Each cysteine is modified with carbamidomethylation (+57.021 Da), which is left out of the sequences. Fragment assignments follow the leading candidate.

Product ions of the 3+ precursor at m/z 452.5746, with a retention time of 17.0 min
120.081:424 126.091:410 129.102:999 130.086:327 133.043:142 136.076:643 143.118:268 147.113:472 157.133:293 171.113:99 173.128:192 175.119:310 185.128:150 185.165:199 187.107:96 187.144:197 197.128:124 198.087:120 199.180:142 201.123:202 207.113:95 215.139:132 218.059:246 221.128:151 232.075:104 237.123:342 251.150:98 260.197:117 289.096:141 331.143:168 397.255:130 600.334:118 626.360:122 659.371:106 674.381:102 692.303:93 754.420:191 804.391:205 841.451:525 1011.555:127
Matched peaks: 147.11 = y1 +K | 260.20 = y2 +L | 397.26 = y3 +H | 626.36 = y5 +TQ | 754.42 = y7 +GA | 841.45 = y8 +S | 1011.56 = y10 +GI | 185.13 = b2 +IA | 129.10 = y1-H2O | 130.09 = y1-NH3 | 157.13 = a2 | 289.10 = int(ACG) | 331.14 = int(CGI) | 133.04 = Imm-C(cam)
Candidate peptides:
1) IACGISGATQHLK (prob. 99%)
Chemical formula: C57H98N18O18S
Matched intensity: 43%
Cleavages seen: 8 of 12
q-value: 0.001
Precursor neutral mass: 1354.702 Da
Residues whose order the peaks leave open: I1-A2, G4-I5, G7-A8, T9-Q10

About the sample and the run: The digesting enzyme was trypsin. The mass spectrometer used was Orbitrap Fusion, with HCD as the fragmentation method.